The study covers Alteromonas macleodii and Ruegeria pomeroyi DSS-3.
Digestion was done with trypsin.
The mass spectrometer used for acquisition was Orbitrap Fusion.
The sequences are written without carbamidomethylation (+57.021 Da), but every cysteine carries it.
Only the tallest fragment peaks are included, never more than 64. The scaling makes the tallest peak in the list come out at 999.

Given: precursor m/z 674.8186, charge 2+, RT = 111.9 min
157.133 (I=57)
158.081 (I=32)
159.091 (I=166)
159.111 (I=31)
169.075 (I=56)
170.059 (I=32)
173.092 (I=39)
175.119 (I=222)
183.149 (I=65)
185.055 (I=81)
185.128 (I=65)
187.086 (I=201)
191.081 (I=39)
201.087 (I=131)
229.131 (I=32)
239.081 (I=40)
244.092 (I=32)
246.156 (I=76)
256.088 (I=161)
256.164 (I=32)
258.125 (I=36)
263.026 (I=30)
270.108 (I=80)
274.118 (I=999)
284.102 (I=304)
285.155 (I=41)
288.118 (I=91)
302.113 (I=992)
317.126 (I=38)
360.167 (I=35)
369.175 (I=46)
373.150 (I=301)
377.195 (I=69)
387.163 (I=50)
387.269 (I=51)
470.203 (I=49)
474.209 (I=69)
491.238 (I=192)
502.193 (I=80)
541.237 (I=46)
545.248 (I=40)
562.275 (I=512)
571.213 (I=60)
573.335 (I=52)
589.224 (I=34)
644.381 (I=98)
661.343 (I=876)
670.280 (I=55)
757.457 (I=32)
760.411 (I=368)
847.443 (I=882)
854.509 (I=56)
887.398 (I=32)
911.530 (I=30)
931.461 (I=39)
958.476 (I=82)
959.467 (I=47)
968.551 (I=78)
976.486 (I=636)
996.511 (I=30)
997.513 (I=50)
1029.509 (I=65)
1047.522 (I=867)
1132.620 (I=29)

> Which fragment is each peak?
y1 = 175.119 | y2 = 246.156 | y3 = 377.195 | y4 = 491.238 | y5 = 562.275 | y6 = 661.343 | y7 = 760.411 | y8 = 847.443 | y9 = 976.486 | y10 = 1047.522 | b2 = 302.113 | b3 = 373.150 | b4 = 502.193 | b5 = 589.224 | y2-17 = 229.131 | y3-17 = 360.167 | y4-17 = 474.209 | y5-17 = 545.248 | y9-18 = 958.476 | y9-17 = 959.467 | y10-18 = 1029.509 | b2-18 = 284.102 | b5-18 = 571.213 | b6-18 = 670.280 | a2 = 274.118 | int. AE-28 = 173.092 | int. AE = 201.087 | int. WA = 258.125 | int. AES-18 = 270.108 | int. VAN = 285.155 | int. AES = 288.118 | int. ANM = 317.126 | int. WAE = 387.163 | immonium W = 159.091

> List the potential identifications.
* DWAESVVANMAR, almost certain, 99%
Likely co-fragmented peptide: ALAAEGSAAFYGGPIAADIVR (3+, m/z 674.02): b2 = 185.128 | b3 = 256.164 | y3 = 387.269 | y5 = 573.335 | y7 = 757.457 | y8 = 854.509 | y9 = 911.530 | y10 = 968.551